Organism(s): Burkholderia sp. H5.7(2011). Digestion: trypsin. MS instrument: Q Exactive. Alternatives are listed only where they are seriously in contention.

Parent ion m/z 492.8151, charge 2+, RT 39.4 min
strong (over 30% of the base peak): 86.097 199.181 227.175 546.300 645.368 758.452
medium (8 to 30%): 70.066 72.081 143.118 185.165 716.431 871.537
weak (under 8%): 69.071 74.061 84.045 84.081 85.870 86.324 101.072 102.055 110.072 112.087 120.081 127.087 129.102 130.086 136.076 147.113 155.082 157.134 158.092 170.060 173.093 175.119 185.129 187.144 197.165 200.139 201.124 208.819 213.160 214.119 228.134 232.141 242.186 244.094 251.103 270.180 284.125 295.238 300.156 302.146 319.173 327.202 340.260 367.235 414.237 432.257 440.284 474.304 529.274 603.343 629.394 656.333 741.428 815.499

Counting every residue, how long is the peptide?
Number of residues: 9.

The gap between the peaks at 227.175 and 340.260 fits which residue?
The difference is 113.085, which corresponds to leucine or isoleucine (L/I), residue mass 113.084.

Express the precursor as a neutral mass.
983.616 Da [(m/z − 1.00728) × 2].

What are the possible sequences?
ILLVNLSGR
ID confidence: almost certain

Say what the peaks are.
72.08 immonium V | 86.10 immonium L/I | 112.09 immonium R-NH3 | 158.09 y1-NH3 | 175.12 y1 | 185.17 LV-CO internal | 199.18 a2 | 200.14 NL-CO internal | 201.12 LS internal | 213.16 LV internal | 214.12 VN internal | 227.18 b2 | 228.13 NL internal | 232.14 y2 | 302.15 y3-NH3 | 319.17 y3 | 327.20 LVN internal | 340.26 b3 | 414.24 VNLS internal | 432.26 y4 | 440.28 LLVN internal | 529.27 y5-NH3 | 546.30 y5 | 645.37 y6 | 741.43 y7-NH3 | 758.45 y7 | 871.54 y8

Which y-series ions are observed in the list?
y1, y2, y3, y4, y5, y6, y7 and y8.

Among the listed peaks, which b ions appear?
b2 and b3.